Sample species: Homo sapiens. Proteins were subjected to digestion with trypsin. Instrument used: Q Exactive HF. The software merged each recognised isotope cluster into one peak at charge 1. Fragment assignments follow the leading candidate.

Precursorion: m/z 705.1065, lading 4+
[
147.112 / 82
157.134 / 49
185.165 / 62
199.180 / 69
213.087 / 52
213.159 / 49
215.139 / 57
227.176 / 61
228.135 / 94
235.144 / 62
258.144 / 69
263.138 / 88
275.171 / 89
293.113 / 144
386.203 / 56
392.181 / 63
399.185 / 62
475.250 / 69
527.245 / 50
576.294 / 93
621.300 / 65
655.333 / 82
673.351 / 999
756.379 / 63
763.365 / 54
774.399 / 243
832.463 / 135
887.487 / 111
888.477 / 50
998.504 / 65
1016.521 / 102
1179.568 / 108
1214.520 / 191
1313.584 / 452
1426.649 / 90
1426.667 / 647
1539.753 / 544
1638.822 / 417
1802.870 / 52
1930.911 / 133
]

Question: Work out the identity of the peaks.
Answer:
y1	147.112
y2	275.171
y4	475.250
y5	576.294
y6	673.351
y7	774.399
y8	887.487
y9	1016.521
b11	1214.520
b12	1313.584
b13	1426.667
b14	1539.753
b15	1638.822
b17	1930.911
y2-17	258.144
y3-18	386.203
y6-18	655.333
y9-18	998.504
int(VL-28)	185.165
int(LI-28)	199.180
int(VL)	213.159
int(LT)	215.139
int(LI)	227.176
int(VY-28)	235.144
int(VY)	263.138
int(YE)	293.113
int(VYE)	392.181
int(PTAE)	399.185
int(PTAEQ)	527.245

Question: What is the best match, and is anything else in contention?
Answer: KKPEDSPSDDDVLIVYELTPTAEQK
Estimated probability: 0.99
Other candidates: none

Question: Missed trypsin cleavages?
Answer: The chain stayed uncut after K1, which makes 1.

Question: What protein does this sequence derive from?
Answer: E3 SUMO-protein ligase RanBP2 (RANBP2, P49792), residues 2621 to 2645.